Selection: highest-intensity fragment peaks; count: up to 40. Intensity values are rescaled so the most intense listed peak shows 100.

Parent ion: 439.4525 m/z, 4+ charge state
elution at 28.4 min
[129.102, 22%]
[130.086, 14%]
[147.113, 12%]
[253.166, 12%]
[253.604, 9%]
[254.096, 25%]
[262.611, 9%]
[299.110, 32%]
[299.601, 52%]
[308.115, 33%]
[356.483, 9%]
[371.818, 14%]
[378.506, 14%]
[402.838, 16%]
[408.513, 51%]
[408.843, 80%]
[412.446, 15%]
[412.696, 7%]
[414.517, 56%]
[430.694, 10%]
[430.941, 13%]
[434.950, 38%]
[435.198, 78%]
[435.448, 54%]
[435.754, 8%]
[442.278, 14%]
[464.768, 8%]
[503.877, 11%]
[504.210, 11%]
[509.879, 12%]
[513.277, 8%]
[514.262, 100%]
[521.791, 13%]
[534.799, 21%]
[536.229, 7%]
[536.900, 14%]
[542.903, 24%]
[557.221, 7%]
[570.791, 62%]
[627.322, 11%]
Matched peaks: nothing assigned
Suggested sequence: unknown
Precursor neutral mass: 1753.781 Da

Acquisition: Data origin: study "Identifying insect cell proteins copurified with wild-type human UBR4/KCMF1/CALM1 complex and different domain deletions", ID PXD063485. The sample analysed here came from Trichoplusia ni. The sample: strain: High Five cells; material: purified recombinant human UBR4/KCMF1/CALM1 complex with copurified insect proteins; extract: HisTrap affinity and size-exclusion purification. The peptides come from proteins digested with trypsin. Spectra were acquired by HCD fragmentation; the instrument was Orbitrap Exploris 480.